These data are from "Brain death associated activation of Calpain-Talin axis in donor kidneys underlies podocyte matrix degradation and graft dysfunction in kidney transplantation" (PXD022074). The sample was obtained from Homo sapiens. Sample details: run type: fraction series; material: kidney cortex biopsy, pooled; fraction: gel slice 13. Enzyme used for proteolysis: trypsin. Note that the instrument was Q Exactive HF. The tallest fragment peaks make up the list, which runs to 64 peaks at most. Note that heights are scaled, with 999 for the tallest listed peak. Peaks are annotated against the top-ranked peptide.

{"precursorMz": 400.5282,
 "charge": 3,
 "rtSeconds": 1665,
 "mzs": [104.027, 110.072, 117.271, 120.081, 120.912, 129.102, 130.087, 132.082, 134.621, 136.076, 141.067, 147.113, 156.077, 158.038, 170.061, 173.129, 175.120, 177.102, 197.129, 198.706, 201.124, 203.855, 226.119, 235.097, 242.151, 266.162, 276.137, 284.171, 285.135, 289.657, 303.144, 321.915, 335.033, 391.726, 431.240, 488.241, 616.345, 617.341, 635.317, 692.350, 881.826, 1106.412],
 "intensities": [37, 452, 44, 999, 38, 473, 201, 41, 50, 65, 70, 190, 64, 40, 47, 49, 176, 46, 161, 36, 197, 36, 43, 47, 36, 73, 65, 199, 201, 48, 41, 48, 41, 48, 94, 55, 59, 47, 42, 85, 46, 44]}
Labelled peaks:
147.11 y1
284.17 y2
431.24 y3
289.66 y4^2
692.35 y6
276.14 b2
129.10 y1-H2O
130.09 y1-NH3
266.16 y2-H2O
285.14 internal-FH
110.07 imm H
120.08 imm F
First choice: KM[+15.9949]MTGGFFHK [0.85]; KMM[+15.9949]TGGFFHK [0.10]
Too few site-determining ions to place the modification firmly.
Chemical formula: C54H82N14O13S2 | Precursor error: +0.0 ppm | Bond coverage: 6 of 9 | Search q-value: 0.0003 | Source protein: 4-aminobutyrate aminotransferase, mitochondrial (ABAT, P80404) | Measured neutral mass: 1198.563 Da | Residues whose order the peaks leave open: K1-M2, M3-T4